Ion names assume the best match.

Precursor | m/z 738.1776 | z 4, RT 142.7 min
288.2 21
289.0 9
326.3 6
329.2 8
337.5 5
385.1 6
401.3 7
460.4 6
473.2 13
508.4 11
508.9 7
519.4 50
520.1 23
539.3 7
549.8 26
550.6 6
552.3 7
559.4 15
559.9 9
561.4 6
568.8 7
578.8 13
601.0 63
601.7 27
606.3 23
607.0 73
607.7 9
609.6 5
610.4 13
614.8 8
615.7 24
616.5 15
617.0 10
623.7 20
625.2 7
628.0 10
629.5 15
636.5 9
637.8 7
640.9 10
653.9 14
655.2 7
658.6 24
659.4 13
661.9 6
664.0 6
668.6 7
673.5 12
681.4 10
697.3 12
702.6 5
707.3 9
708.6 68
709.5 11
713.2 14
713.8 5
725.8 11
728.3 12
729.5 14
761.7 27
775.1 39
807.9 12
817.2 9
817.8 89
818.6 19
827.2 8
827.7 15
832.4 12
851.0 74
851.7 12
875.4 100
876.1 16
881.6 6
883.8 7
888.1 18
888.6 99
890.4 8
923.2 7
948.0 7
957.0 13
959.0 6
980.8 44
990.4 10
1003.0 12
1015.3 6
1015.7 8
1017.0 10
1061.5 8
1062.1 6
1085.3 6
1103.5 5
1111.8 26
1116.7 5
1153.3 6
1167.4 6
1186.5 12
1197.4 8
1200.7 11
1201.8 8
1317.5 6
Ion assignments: y2 at 288.2; y3 at 401.3; b4++ at 519.4; y9++ at 552.3; y10++ at 601.0; y5 at 629.5; y11++ at 658.6; b7++ at 668.6; y6 at 728.3; b9++ at 761.7; y14++ at 807.9; b10++ at 817.8; y7 at 827.7; y15++ at 851.7; b11++ at 875.4; y17++ at 957.0; b13++ at 980.8; y8 at 990.4; b14++ at 1062.1; b15++ at 1111.8; b5-H2O at 1116.7; y10 at 1200.7; y10 iso1 at 1201.8
Top candidate: (+304.21)-SNVK(+304.21)PNSGELDPLYVVEVLLR (prob. 99%)
PTMs: a TMTpro tag on the N-terminus and a TMTpro tag on K4; Molecular formula: C121[13C]14H223N29[15N]4O39; Theoretical neutral mass: 2948.6832 Da; Matched intensity: 35%; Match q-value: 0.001; Source protein: Exosome RNA helicase MTR4 (Mtrex, Q9CZU3); Location: 679-699; Species: Mus musculus; Neutral mass: 2948.681 Da; Stretches of unproven order: S1-K4, P5-N6, G8-E9, E17-V18, L20-R21

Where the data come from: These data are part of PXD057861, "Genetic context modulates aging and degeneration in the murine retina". Organism: Mus musculus. The sample: material: retina; mixed conditions: nine mouse strains at 4, 12 and 18 months, both sexes, plus pooled carrier channel. enzyme=trypsin. Which instrument and fragmentation? Orbitrap Eclipse and CID. Low-resolution MS/MS; allow 0.5 m/z on fragment masses.